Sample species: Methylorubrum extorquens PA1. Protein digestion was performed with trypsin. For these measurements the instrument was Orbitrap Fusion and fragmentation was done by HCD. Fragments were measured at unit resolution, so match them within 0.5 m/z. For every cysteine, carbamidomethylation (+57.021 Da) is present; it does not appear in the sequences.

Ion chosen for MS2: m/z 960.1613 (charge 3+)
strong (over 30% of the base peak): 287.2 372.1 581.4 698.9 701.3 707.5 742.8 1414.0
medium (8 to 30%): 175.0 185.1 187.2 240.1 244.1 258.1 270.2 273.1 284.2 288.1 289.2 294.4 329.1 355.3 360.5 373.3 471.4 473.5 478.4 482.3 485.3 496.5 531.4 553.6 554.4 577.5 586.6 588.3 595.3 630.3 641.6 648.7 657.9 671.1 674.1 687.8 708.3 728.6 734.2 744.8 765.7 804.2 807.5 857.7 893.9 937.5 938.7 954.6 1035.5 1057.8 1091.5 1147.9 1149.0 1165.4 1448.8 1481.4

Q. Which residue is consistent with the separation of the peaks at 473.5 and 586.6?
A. Taking the difference yields 113.1, in agreement with leucine or isoleucine (L/I), residue mass 113.1.

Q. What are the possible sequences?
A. IAPLTVAVADGEQEAPDNETEAALLAAAK
Reliability: 99%

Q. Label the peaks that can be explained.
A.
185.1,b2
360.5,y4
473.5,y5
478.4,b5-H2O
496.5,b5
577.5,b6-H2O
586.6,y6
595.3,b6
698.9,y14-H2O++ or y14-NH3++
707.5,y14++
728.6,y8
742.8,y15++
765.7,b8
807.5,y16++
857.7,y9
954.6,p-H2O+++
1057.8,y21++
1414.0,y14

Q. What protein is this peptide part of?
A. Amino acid adenylation domain-containing protein (KEC54_22370, A0AAX3WCI5), residues 531 to 559 (not unique: other genes encoding it, 1).

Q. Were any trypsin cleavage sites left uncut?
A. Missed sites: 0.

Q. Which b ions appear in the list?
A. b2, b5, b6 and b8.